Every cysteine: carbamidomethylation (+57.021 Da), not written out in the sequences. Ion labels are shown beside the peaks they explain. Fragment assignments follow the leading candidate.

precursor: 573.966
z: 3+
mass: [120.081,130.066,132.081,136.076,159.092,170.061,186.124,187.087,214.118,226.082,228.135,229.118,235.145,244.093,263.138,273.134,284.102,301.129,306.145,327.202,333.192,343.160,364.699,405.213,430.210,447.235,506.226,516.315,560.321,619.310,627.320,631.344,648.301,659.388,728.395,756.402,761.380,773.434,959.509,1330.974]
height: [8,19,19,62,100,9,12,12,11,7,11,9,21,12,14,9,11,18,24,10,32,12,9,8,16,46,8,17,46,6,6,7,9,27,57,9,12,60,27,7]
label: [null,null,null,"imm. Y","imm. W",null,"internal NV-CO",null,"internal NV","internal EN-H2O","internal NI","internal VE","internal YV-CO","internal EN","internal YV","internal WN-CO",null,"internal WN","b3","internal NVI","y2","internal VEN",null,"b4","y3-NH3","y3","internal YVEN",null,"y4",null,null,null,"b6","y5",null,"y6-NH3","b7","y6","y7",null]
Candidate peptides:
1) AAYVENIWNVINWK (very strong, 99%)
Elemental formula: C82H118N20O21
Theoretical neutral mass: 1718.8780 Da
Matched intensity: 77%
Backbone bonds with an ion: 9 of 13
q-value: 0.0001
Protein match: Superoxide dismutase (BJF96_g6510, A0A2J8FSM9)
Protein's organism: Verticillium dahliae
Neutral mass: 1718.876 Da
Residues whose order the peaks leave open: A1-Y3, E5-N6, W13-K14

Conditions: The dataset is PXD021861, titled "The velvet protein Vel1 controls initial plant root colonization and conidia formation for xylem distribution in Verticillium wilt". The sample derives from Verticillium dahliae JR2. The sample: strain: JR2; material: mycelium; medium: potato dextrose medium; time: 72 h growth; extract: GFP-Trap affinity pull-down. The protein sample was treated with trypsin for digestion. Instrument: Q Exactive HF. Fragments with a clear isotope pattern were recalculated as singly charged ions.